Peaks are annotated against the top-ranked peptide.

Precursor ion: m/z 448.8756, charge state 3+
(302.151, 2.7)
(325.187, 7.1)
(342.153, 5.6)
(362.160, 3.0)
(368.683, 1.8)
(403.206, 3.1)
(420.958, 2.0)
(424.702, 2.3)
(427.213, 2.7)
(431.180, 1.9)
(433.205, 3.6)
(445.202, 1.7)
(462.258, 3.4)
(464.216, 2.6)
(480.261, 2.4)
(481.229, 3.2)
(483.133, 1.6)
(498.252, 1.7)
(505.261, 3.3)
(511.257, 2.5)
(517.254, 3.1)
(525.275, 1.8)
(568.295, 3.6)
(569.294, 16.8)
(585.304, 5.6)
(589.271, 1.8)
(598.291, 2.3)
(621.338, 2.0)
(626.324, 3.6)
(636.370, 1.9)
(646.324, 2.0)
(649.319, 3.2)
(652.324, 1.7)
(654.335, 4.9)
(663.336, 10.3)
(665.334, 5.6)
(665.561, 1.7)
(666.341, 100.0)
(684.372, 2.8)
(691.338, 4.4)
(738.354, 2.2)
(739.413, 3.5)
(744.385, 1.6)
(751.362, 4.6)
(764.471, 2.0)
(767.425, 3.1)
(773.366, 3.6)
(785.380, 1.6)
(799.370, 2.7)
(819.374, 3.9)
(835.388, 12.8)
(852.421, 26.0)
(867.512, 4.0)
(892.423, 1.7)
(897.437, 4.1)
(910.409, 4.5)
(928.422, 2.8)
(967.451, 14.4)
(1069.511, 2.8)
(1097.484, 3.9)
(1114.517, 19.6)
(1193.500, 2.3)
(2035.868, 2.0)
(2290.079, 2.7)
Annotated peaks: y2 +HW at 342.153 | y3 +R at 498.252 | y4 +A at 569.294 | y5 +P at 666.341 | y6 +W at 852.421 | y7 +D at 967.451 | y8 +F at 1114.517 | y3-NH3 at 481.229 | y5-NH3 at 649.319 | y6-NH3 at 835.388 | y8-NH3 at 1097.484 | y9-H2O^2 at 598.291 | internal PARH at 462.258
Putative peptide: MVFDWPARHW
Confidence: 99%
Mods: none; Formula: C65H85N17O13S; Monoisotopic mass: 1343.6233 Da; Precursor mass error: -13.6 ppm; Share of listed intensity explained: 58%; Cleavages seen: 7 of 9; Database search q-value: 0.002; Protein's organism: Homo sapiens; Residues whose order the peaks leave open: M1-V2, H9-W10

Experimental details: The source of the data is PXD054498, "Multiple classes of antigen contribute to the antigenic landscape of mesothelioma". organism=Homo sapiens. Experimental condition: material: pleural effusion cells; clinical group: epithelioid malignant pleural mesothelioma; extract: HLA class I peptides (W6/32 immunoprecipitation). Keep in mind that nobody digested this sample with a protease before measuring it. For these measurements the instrument was Bruker Daltonics timsTOF series.